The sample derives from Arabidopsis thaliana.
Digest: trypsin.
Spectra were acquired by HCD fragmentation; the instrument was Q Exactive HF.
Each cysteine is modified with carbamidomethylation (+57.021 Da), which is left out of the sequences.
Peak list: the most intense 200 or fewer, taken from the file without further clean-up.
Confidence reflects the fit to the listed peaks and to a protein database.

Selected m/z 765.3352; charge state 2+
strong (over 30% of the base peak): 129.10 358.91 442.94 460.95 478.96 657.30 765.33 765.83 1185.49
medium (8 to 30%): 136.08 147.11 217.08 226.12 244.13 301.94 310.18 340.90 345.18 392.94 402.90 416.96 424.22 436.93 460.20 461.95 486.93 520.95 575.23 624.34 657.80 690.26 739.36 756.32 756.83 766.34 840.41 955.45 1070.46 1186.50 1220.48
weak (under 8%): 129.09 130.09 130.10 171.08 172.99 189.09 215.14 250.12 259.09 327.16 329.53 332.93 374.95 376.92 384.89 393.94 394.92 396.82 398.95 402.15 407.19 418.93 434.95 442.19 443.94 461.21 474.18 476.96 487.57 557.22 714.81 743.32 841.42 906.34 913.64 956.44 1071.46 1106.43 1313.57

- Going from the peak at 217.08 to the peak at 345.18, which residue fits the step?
  The spacing of 128.10 matches lysine (K), whose residue mass is 128.09.

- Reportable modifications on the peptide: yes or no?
  Modifications to report: none.

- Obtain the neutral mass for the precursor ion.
  It is 1528.656 Da, since (m/z − 1.00728) × 2 gives that value.

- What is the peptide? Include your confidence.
    TDKDDDTDSLNYK 0.99

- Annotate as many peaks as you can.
  y1-H2O (129.10); y1-NH3 (130.09); y1-H2O M+1 (130.10); imm. Y (136.08); y1 (147.11); a2 (189.09); b2 (217.08); int(DK) (244.13); y2 (310.18); b3-H2O (327.16); b3 (345.18); y3-NH3 (407.19); y3 (424.22); b4-H2O (442.19); b4 (460.20); b4 M+1 (461.21); int(DKDD) (474.18); b5-H2O (557.22); b5 (575.23); y5 (624.34); y11²⁺ (657.30); y11²⁺ M+1 (657.80); b6 (690.26); y12²⁺ (714.81); y6 (739.36); prec-H2O²⁺ (756.32); prec-H2O²⁺ M+1 (756.83); prec²⁺ (765.33); prec²⁺ M+1 (765.83); prec²⁺ M+2 (766.34); y7 (840.41); y7 M+1 (841.42); b8 (906.34); y8 (955.45); y8 M+1 (956.44); y9 (1070.46); y9 M+1 (1071.46); y10 (1185.49); y10 M+1 (1186.50); b11 (1220.48); y11 (1313.57)

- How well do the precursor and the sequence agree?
  The computed m/z is 765.3337; the error is therefore +1.9 ppm.

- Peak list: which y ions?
  y1, y2, y3, y5, y6, y7, y8, y9, y10, y11 and y12.

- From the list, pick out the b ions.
  b2, b3, b4, b5, b6, b8 and b11.